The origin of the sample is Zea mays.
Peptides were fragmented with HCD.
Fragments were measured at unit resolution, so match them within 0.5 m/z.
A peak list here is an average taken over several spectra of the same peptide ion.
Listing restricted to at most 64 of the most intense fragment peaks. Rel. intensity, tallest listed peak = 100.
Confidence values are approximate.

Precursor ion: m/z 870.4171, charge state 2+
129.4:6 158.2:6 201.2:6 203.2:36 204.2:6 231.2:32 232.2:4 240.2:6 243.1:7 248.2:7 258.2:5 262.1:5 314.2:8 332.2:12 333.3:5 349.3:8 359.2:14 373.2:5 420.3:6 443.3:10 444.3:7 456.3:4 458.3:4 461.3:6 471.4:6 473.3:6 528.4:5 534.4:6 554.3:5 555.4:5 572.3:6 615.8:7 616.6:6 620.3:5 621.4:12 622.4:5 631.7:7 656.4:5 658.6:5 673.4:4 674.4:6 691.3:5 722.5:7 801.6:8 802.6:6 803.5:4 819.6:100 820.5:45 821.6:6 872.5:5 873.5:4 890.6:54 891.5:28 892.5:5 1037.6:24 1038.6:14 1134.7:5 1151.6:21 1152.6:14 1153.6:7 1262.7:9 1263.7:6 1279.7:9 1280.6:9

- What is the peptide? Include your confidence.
  MVTEQNFAPTSNATTK (secure)

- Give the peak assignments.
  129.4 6 n/a
158.2 6 n/a
201.2 6 n/a
203.2 36 a2+
204.2 6 n/a
231.2 32 b2+
232.2 4 n/a
240.2 6 n/a
243.1 7 n/a
248.2 7 y2+
258.2 5 n/a
262.1 5 n/a
314.2 8 b3-H2O+
332.2 12 b3+
333.3 5 n/a
349.3 8 y3+
359.2 14 n/a
373.2 5 n/a
420.3 6 y4+
443.3 10 b4-H2O+
444.3 7 n/a
456.3 4 n/a
458.3 4 n/a
461.3 6 b4+
471.4 6 n/a
473.3 6 n/a
528.4 5 n/a
534.4 6 y5+
554.3 5 n/a
555.4 5 n/a
572.3 6 b5-NH3+
615.8 7 n/a
616.6 6 n/a
620.3 5 n/a
621.4 12 y6+
622.4 5 y6+ isotope
631.7 7 n/a
656.4 5 n/a
658.6 5 n/a
673.4 4 n/a
674.4 6 n/a
691.3 5 n/a
722.5 7 y7+
801.6 8 y8-H2O+
802.6 6 n/a
803.5 4 n/a
819.6 100 y8+
820.5 45 y8+ isotope
821.6 6 n/a
872.5 5 y9-H2O+
873.5 4 n/a
890.6 54 y9+
891.5 28 y9+ isotope
892.5 5 n/a
1037.6 24 y10+
1038.6 14 y10+ isotope
1134.7 5 y11-NH3+
1151.6 21 y11+
1152.6 14 y11+ isotope
1153.6 7 n/a
1262.7 9 y12-NH3+
1263.7 6 y12-NH3+ isotope
1279.7 9 y12+
1280.6 9 n/a

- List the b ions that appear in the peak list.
  b2, b3 and b4.

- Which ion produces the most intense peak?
  Peak at m/z 819.6, assigned y8+: the last 8 residues (PTSNATTK), charge 1+.